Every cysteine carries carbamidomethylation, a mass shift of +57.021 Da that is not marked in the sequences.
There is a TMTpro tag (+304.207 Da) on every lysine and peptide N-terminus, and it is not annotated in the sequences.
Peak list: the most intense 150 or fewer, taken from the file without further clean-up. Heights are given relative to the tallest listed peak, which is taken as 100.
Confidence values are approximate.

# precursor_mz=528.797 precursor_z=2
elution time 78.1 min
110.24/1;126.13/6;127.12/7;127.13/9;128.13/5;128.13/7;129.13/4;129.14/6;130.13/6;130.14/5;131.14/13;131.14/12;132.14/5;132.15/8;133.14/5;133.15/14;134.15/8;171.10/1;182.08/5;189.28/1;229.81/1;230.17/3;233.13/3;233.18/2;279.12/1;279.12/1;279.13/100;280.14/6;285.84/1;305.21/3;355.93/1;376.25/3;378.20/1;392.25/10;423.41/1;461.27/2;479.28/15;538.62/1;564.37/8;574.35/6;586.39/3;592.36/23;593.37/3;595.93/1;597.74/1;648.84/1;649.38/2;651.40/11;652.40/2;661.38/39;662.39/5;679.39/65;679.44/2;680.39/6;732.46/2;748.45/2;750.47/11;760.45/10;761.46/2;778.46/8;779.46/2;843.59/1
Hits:
#1 SSLSVPY (confident)
Mods: only the fixed ones
Chemical formula: C42[13C]7H78N8[15N]2O15
Calculated mass: 1055.5824 Da
Explained intensity: 92%
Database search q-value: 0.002
Protein: Complement C3 (C3, P01024)
Location: 892-898
Organism: Homo sapiens
Precursor neutral mass: 1055.579 Da
What each peak is: 126.13 reporter, 127.12 reporter, 127.13 reporter, 128.13 reporter, 128.13 reporter, 129.13 reporter, 129.14 reporter, 130.13 reporter, 130.14 reporter, 131.14 reporter, 131.14 reporter, 132.14 reporter, 132.15 reporter, 133.14 reporter, 133.15 reporter, 134.15 reporter, 182.08 y1, 279.13 y2, 280.14 y2 iso1, 305.21 cleaved tag, 378.20 y3, 392.25 b1, 461.27 b2-H2O, 479.28 b2, 564.37 a3, 574.35 b3-H2O, 592.36 b3, 593.37 b3 iso1, 651.40 a4, 652.40 a4 iso1, 661.38 b4-H2O, 662.39 b4-H2O iso1, 679.39 b4, 680.39 b4 iso1, 750.47 a5, 760.45 b5-H2O, 761.46 b5-H2O iso1, 778.46 b5, 779.46 b5 iso1

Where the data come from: The origin of the sample is Homo sapiens. Cleaved with trypsin. Spectra were acquired by HCD fragmentation; the instrument was Orbitrap Exploris 480.